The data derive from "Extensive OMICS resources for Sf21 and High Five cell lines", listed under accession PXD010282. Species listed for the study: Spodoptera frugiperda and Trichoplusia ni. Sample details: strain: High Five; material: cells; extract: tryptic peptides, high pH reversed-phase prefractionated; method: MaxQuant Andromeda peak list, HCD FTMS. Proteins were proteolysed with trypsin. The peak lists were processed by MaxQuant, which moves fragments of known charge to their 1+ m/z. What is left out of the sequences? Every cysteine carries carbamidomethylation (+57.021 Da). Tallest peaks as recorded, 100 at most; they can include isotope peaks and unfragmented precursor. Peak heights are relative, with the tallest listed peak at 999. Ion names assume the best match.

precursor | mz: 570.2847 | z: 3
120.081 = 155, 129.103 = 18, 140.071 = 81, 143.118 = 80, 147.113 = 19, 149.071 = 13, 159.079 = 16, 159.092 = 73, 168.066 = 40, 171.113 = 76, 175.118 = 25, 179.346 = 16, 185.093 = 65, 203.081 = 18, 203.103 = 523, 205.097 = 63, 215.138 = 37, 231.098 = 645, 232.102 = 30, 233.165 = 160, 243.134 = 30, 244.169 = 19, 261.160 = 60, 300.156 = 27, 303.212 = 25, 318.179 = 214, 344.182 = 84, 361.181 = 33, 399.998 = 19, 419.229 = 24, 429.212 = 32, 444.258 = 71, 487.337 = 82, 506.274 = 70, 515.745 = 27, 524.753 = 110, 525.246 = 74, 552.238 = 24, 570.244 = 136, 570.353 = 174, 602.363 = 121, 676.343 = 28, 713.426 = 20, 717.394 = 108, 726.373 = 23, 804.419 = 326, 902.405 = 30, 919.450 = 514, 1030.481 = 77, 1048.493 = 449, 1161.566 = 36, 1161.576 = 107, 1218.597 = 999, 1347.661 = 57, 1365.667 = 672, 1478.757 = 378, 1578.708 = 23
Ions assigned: {"147.113": "y1", "303.212": "y2", "487.337": "y4", "244.169": "y4^2+", "602.363": "y5", "717.394": "y6", "804.419": "y7", "919.450": "y8", "1048.493": "y9", "524.753": "y9^2+", "1161.576": "y10", "1218.597": "y11", "1365.667": "y12", "1478.757": "y13", "231.098": "b2", "344.182": "b3", "129.103": "y1-18", "1030.481": "y9-18", "515.745": "y9-18^2+", "1347.661": "y12-18", "203.103": "a2", "143.118": "internal GL-28", "171.113": "internal GL", "205.097": "internal FG", "215.138": "internal EL-28", "233.165": "internal LF-28", "243.134": "internal EL", "261.160": "internal LF", "300.156": "internal GLE", "318.179": "internal LFG", "120.081": "imm(F)", "232.102": "b2 13C"}
Plausible peptides:
1. TELFGLEDSDDALRK [99%]
Formula: C73H117N19O28; Theoretical neutral mass: 1707.8315 Da; Share of listed intensity explained: 84%; Bond coverage: 12 of 14; Taxon: Trichoplusia ni; Order not shown by the fragments: T1-E2, A12-L13